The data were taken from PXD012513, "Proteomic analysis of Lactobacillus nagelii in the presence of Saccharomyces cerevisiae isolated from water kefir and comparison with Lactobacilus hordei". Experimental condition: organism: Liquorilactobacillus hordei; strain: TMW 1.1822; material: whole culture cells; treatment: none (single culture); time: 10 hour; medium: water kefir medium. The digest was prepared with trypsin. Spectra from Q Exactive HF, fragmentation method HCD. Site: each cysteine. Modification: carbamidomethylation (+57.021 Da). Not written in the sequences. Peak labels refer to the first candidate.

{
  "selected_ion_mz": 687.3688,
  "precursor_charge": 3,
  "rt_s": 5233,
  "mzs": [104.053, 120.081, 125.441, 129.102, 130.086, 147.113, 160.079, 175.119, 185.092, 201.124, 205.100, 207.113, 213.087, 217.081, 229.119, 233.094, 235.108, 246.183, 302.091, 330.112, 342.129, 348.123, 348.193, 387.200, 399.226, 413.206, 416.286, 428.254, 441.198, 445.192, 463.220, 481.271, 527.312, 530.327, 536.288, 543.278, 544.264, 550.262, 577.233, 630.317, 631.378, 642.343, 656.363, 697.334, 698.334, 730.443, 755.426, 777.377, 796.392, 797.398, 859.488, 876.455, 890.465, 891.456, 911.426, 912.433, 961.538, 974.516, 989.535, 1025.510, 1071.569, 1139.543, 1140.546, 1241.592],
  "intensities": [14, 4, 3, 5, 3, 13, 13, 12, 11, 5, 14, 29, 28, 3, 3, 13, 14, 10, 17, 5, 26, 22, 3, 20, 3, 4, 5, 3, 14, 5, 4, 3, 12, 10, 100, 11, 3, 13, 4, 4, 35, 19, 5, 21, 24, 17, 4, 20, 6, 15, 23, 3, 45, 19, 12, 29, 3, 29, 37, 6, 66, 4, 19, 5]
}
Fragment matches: 120.081: immonium F | 129.102: y1-H2O | 130.086: y1-NH3 | 147.113: y1 | 185.092: int. PD-CO | 201.124: int. VT | 207.113: a2 | 213.087: int. PD | 229.119: int. ID | 235.108: b2 | 246.183: y2 | 342.129: int. PDE | 348.193: b3 | 399.226: int. GELV | 416.286: y4 | 441.198: int. VPDE | 445.192: int. DEVT | 463.220: b4 | 530.327: y5 | 536.288: y10++ | 630.317: b6-H2O | 631.378: y6 | 730.443: y7 | 777.377: b7 | 859.488: y8 | 890.465: b8 | 961.538: a9 | 974.516: y9 | 989.535: b9 | 1071.569: y10
Suggested sequence: SFIDKGELVPDEVTNGIVK
Confidence: high
Molecular formula: C92H150N22O31; Monoisotopic mass: 2059.0837 Da; Precursor mass error: +0.4 ppm; Explained intensity: 60%; Cleavages seen: 14 of 18; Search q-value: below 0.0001; Taxon: Liquorilactobacillus hordei
Probable co-eluting peptide: MTDLDVFYPDR/2 at m/z 686.32, with 175.119: y1 | 233.094: b2 | 348.123: b3 | 387.200: y3 | 550.262: y4 | 697.334: y5 | 911.426: y7 | 1139.543: y9